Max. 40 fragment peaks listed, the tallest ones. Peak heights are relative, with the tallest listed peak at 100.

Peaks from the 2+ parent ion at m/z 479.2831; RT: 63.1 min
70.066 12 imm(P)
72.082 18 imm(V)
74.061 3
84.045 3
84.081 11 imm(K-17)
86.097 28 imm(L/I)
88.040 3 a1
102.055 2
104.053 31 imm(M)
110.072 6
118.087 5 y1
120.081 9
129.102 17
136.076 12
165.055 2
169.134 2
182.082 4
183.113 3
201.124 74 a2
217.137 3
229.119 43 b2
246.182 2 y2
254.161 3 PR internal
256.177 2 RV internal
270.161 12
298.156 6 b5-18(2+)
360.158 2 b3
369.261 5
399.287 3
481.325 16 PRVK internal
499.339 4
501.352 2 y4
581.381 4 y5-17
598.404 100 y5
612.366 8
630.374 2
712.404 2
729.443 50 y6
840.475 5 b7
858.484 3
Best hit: DLMPRVKV, 0.99
Modifications: none
Elemental formula: C42H76N12O11S
Error: +4.1 ppm
Bond coverage: 5 of 7
Source protein: Exosome RNA helicase MTR4 (MTREX, P42285)
Protein's organism: Homo sapiens
Precursor neutral mass: 956.552 Da
Residues the ladder does not order: D1-L2, R5-V6

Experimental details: Material from Homo sapiens was analysed. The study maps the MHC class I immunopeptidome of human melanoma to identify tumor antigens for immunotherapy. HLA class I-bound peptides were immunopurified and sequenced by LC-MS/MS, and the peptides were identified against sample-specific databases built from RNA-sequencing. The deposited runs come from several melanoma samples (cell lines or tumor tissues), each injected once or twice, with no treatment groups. No protease step here; the peptides were measured undigested. MS instrument: orbitrap.